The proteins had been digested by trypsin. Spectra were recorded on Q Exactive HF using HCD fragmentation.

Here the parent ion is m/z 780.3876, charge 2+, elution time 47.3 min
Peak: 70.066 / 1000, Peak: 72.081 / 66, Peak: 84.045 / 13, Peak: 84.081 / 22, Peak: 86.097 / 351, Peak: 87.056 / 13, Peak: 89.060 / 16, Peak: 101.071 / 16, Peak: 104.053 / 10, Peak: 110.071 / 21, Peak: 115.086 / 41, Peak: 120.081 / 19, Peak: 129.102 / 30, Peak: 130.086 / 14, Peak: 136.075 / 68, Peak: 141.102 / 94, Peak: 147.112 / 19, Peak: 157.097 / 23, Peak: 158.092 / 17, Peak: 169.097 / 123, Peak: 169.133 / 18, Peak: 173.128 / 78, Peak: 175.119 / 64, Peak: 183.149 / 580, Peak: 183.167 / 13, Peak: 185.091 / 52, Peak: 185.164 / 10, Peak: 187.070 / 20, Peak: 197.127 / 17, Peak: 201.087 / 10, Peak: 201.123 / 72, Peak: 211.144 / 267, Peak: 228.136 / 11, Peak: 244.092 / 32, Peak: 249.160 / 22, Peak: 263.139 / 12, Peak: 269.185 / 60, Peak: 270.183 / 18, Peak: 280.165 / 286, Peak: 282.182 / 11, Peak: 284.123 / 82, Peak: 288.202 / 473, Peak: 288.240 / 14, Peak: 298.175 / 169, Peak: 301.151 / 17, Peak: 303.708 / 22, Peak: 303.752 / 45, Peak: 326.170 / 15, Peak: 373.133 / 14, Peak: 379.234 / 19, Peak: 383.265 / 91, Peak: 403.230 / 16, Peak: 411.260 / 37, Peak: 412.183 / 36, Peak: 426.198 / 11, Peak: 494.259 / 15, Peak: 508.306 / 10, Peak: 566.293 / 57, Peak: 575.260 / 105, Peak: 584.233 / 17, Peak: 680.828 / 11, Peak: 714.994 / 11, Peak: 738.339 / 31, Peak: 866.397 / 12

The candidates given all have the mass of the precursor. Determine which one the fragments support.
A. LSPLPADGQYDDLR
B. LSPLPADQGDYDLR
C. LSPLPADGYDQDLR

Pick B, LSPLPADQGDYDLR. Matched b and y ion counts: 9 for A, 11 for B and 9 for C.

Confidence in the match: almost certain, 99%
Peak identities: 175.119 [y1 +R] | 288.202 [y2 +L] | 403.230 [y3 +D] | 566.293 [y4 +Y] | 738.339 [y6 +GD] | 866.397 [y7 +Q] | 575.260 [y10²⁺ +PAD] | 201.123 [b2 +LS] | 298.175 [b3 +P] | 411.260 [b4 +L] | 508.306 [b5 +P] | 158.092 [y1-NH3] | 280.165 [b3-H2O] | 173.128 [a2] | 270.183 [a3] | 383.265 [a4] | 141.102 [int. PA-CO] | 157.097 [int. SP-CO] | 169.097 [int. PA] | 183.149 [int. PL-CO] | 185.091 [int. SP] | 187.070 [int. AD] | 211.144 [int. PL] | 244.092 [int. DQ] | 282.182 [int. LPA] | 284.123 [int. PAD] | 379.234 [int. PLPA] | 412.183 [int. PADQ] | 494.259 [int. PLPAD] | 584.233 [int. PADQGD] | 70.066 [imm P] | 84.045 [imm Q-NH3] | 86.097 [imm L/I] | 101.071 [imm Q] | 136.075 [imm Y]